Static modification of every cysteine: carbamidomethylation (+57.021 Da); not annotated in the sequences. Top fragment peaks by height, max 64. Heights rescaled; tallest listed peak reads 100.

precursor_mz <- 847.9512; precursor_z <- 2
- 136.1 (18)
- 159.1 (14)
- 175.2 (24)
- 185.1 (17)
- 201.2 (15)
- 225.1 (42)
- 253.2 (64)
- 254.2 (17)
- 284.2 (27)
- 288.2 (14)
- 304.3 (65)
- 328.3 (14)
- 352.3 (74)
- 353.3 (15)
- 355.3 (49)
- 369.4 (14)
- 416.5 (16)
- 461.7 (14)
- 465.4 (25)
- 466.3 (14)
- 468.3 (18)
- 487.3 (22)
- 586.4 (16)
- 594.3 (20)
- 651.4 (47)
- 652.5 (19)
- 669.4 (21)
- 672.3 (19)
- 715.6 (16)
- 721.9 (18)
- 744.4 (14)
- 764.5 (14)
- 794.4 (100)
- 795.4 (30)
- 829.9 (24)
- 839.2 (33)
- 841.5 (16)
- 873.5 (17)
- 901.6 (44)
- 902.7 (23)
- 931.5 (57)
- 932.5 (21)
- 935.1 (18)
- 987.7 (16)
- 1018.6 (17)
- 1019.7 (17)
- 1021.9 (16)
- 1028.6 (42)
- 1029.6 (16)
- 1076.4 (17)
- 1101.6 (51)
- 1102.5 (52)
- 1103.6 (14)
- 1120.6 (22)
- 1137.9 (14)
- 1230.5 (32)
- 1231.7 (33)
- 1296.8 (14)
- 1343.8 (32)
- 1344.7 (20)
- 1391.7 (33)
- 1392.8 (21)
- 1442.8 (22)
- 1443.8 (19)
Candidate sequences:
- [+26.0157]-ILVIEGLHPMFDER, probability 0.85
Matched intensity: 57%; Protein's organism: Arabidopsis thaliana; Order taken from the database: I1-L2, P9-D12
Interpreted peaks:
ion	m/z
y1	175.2
y2	304.3
y6	794.4
y7	931.5
y9	1101.6
y10	1230.5
y11	1343.8
y11^2	672.3
y12	1442.8
y12^2	721.9
b2	253.2
b3	352.3
b4	465.4
b6	651.4
b7	764.5
b8	901.6
b12	1391.7
a2	225.1
p-H2O^2	839.2
b3 M+1	353.3
b6 M+1	652.5
y6 M+1	795.4
b8 M+1	902.7
y7 M+1	932.5
y11 M+1	1344.7
b12 M+1	1392.8
y12 M+1	1443.8

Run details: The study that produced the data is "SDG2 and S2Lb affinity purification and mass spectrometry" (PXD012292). Source species: Arabidopsis thaliana. Recorded for this sample: material: seedlings; time: 10 days old. The sample was digested using trypsin. Mass spectrometer used: Orbitrap Fusion. Fragment tolerance: 0.5 m/z.